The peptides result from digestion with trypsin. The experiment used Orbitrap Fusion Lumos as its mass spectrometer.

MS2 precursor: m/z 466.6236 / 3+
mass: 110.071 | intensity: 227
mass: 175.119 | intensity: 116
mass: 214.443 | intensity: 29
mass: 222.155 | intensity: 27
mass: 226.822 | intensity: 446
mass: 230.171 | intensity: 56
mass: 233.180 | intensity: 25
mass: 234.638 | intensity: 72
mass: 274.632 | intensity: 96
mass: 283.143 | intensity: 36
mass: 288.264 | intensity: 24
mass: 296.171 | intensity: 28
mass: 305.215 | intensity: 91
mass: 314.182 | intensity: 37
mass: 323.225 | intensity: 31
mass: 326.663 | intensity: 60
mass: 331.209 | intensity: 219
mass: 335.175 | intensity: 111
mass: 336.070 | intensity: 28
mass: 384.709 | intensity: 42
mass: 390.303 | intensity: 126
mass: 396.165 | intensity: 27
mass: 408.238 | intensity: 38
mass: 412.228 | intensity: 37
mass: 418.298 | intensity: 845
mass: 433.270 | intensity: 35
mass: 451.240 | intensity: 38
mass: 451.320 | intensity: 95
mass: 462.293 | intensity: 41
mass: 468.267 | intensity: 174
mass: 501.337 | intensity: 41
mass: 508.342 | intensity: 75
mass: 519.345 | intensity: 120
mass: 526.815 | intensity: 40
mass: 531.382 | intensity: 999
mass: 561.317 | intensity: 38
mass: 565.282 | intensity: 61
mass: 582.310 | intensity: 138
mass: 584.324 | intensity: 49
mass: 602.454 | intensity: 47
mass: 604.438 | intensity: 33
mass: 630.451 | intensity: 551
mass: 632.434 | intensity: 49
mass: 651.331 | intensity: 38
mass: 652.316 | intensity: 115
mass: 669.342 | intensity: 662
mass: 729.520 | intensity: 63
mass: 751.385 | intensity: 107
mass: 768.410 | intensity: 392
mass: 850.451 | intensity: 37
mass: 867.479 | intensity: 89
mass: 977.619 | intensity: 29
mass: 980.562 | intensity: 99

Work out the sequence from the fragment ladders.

At charge 3+, a precursor m/z of 466.6236 gives a neutral mass of 1396.849 Da.

y ladder (C-terminus first), start = water + proton (19.018):
y1 175.119: +156.101 = R
y 331.209: +156.090 = possibly R, or G + V (order not shown)
y 468.267: +137.058 = H
y 582.310: +114.043 = N
y 669.342: +87.032 = S
y 768.410: +99.068 = V
y 867.479: +99.069 = V
y 980.562: +113.083 = L/I
Delta (MH+ - last y): 417.29 = L/I with the terminal +304.21

From the N-terminus, the b series, with one proton (1.007) as its origin:
b1 418.298: +417.291 = L/I with the terminal +304.21
b2 531.382: +113.084 = L/I
b3 630.451: +99.069 = V
b4 729.520: +99.069 = V

Reading, N- to C-terminus: (+304.21)-LLVVSNH[gap 156.090]R (unresolved stretches are given as masses). Read L as L or I.

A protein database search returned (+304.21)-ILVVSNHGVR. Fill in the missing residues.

The gap of 156.090 is GV, calculated 156.090.
Calculated mass 1396.848 Da; observed 1396.849 Da.

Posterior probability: 0.99
Fragment annotation: 531.382 = b2, 418.298 = b1, 669.342 = y6, 630.451 = b3, 768.410 = y7, 110.071 = H immonium, 331.209 = y3, 468.267 = y4, 582.310 = y5, 390.303 = a1, 175.119 = y1, 652.316 = y6-NH3, 335.175 = y6^2, 751.385 = y7-NH3, 980.562 = y9, 305.215 = intact tag, 867.479 = y8, 234.638 = y4^2, 729.520 = b4, 565.282 = y5-NH3, 326.663 = y6-NH3^2, 602.454 = a3, 384.709 = y7^2, 651.331 = y6-H2O, 451.240 = y4-NH3, 850.451 = y8-NH3, 314.182 = y3-NH3, 283.143 = y5-NH3^2, 396.165 = int(SNHG)